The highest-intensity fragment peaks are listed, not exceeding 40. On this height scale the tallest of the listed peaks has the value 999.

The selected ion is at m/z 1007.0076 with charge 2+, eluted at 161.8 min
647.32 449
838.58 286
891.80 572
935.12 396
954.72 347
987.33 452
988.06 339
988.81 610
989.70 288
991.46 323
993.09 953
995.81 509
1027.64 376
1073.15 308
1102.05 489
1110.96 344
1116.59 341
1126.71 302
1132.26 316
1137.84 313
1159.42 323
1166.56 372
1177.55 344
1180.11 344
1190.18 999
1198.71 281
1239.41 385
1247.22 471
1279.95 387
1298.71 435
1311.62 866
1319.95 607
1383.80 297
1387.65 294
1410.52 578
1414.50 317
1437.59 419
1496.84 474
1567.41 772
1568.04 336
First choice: (carb)-TFIEIYSDLEELADIAK
Probability correct: 40%
Alternative assignments: n/a
Observed mass: 2012.001 Da
Labelled peaks: b12+ 1496.84, b5+ 647.32, y16++ 935.12, y10+ 1116.59, b11+ 1383.80

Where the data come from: Sample from Bacillus subtilis subsp. subtilis str. 168. Recorded for this sample: strain: 168 trp+; material: cells; extract: Lys-C digest; method: LTQ Orbitrap Elite, CID. The method of fragmentation was CID. Fragment masses are of low resolution, good to about 0.5 m/z.